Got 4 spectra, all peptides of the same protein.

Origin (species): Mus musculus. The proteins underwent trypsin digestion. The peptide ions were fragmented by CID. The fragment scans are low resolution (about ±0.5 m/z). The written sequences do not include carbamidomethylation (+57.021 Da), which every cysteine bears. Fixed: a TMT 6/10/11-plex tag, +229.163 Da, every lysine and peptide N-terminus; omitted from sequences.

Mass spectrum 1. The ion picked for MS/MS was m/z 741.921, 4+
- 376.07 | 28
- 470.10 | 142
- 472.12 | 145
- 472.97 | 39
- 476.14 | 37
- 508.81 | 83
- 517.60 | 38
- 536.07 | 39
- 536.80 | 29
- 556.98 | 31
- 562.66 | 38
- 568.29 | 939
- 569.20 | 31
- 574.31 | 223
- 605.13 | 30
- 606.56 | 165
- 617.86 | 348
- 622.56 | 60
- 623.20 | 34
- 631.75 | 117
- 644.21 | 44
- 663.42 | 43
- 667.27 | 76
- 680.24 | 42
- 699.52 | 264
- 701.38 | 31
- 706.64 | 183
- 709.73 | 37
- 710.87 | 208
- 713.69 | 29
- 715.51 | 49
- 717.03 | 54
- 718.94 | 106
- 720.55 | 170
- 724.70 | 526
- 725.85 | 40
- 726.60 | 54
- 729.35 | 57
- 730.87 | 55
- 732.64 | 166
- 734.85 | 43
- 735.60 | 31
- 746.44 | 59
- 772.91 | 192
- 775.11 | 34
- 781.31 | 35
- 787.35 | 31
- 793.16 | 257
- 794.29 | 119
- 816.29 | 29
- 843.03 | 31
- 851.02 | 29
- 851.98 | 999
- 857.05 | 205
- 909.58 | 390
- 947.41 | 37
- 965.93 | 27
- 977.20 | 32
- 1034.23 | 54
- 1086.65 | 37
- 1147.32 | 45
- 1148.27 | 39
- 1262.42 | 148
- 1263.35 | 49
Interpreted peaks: 376.07 (y1), 472.12 (y4(2+)), 617.86 (y6(2+)), 710.87 (y8(2+)), 851.98 (y11(2+)), 568.29 (y11(3+)), 909.58 (y12(2+)), 606.56 (y12(3+)), 965.93 (y13(2+)), 1086.65 (y16(2+)), 724.70 (y16(3+)), 476.14 (b2), 605.13 (b3), 793.16 (b5), 1034.23 (b8), 1147.32 (b9), 574.31 (b9(2+)), 1262.42 (b10), 631.75 (b10(2+)), 680.24 (b11(2+)), 772.91 (b13(2+)), 816.29 (b14(2+)), 947.41 (b16(2+)), 857.05 (b15-H2O(2+)), 794.29 (b5 isotope), 1148.27 (b9 isotope), 1263.35 (b10 isotope)
What it could be: {"FVETSPSGLDPNASVYQPLKK": "near certain"}

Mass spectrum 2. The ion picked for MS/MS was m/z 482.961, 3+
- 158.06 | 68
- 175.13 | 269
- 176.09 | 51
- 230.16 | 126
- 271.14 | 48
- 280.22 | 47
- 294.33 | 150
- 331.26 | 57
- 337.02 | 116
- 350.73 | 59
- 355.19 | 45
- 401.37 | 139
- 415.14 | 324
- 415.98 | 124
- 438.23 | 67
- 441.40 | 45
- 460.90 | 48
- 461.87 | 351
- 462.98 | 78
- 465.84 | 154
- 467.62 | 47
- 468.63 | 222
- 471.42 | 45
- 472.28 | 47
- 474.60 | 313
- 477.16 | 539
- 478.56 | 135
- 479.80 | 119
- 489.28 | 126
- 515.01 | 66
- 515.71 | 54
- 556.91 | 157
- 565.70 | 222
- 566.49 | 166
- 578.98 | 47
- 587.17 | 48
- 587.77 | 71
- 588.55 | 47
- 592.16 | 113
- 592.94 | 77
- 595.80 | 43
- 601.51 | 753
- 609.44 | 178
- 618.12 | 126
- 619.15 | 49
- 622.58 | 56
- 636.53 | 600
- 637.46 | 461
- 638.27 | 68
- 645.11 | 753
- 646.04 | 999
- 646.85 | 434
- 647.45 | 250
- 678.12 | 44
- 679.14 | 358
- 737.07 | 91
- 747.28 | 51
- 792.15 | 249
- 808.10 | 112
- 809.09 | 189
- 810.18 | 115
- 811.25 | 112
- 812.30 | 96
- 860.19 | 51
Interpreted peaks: 175.13 (y1), 489.28 (y5), 618.12 (y6), 747.28 (y7), 294.33 (b1(2+)), 350.73 (b2(2+)), 415.14 (b3(2+)), 565.70 (b6(2+)), 601.51 (b7(2+)), 158.06 (y1-NH3), 556.91 (b6-H2O(2+)), 477.16 (prec-H2O(3+)), 619.15 (y6 isotope)
What it could be: {"KLEEATAAR": "near certain"}

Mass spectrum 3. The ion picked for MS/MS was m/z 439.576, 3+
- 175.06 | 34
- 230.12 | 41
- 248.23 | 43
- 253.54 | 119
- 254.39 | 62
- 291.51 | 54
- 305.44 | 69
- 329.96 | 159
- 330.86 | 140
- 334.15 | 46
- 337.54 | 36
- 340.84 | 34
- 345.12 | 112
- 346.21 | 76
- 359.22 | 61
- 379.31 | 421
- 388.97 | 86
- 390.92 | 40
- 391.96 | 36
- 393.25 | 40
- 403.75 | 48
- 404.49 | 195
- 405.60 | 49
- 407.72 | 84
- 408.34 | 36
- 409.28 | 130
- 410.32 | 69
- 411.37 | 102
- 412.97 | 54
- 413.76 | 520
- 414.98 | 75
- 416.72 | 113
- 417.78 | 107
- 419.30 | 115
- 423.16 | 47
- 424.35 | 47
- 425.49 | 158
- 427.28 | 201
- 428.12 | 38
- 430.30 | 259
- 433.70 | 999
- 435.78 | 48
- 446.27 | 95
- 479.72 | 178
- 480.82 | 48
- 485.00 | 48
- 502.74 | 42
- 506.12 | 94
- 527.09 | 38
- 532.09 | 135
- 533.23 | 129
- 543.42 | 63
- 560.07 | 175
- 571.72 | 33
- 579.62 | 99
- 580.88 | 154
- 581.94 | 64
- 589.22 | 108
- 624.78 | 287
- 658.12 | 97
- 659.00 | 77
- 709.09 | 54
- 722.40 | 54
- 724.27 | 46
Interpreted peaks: 175.06 (y1), 359.22 (y3), 446.27 (y4), 408.34 (y8(2+)), 379.31 (b6(2+)), 479.72 (b8(2+)), 427.28 (b7-H2O(2+)), 329.96 (b5(2+) or y6(2+)), 433.70 (prec-H2O(3+))
What it could be: {"NASGVVNSSPR": "near certain"}

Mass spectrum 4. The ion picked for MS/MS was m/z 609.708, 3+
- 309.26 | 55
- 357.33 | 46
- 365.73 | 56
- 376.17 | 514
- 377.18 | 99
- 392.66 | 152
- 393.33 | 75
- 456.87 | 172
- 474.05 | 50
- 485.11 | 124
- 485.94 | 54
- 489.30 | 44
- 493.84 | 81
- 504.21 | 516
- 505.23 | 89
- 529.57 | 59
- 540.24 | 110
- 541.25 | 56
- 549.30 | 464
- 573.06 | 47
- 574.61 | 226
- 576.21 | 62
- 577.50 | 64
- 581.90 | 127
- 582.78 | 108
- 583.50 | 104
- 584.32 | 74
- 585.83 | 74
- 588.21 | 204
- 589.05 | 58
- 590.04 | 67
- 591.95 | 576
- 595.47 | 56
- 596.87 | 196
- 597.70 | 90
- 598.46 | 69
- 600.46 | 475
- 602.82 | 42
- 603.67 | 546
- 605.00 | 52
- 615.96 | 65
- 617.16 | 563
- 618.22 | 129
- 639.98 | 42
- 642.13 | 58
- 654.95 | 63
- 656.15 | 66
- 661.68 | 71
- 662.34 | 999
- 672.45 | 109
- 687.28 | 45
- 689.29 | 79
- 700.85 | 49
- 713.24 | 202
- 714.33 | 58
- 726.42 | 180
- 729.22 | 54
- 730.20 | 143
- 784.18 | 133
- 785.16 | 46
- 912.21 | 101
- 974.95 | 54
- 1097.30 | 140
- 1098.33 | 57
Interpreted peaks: 376.17 (y1), 504.21 (y2), 617.16 (y3), 730.20 (y4), 713.24 (b4), 784.18 (b5), 392.66 (b5(2+)), 912.21 (b6), 456.87 (b6(2+)), 485.11 (b7(2+)), 1097.30 (b8), 549.30 (b8(2+)), 662.34 (b10(2+)), 540.24 (b8-H2O(2+)), 596.87 (b9-H2O(2+)), 726.42 (b11(2+) or y11-H2O(2+)), 603.67 (prec-H2O(3+)), 377.18 (y1 isotope), 505.23 (y2 isotope), 618.22 (y3 isotope), 714.33 (b4 isotope), 785.16 (b5 isotope), 1098.33 (b8 isotope)
What it could be: {"QLEIAQGQILQK": "near certain"}

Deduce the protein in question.
Macoilin (Maco1, Q7TQE6).

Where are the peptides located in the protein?
NASGVVNSSPR (324-334), KLEEATAAR (482-490), QLEIAQGQILQK (592-603), FVETSPSGLDPNASVYQPLKK (644-664).

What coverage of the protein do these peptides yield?
53 of its 664 residues (8%).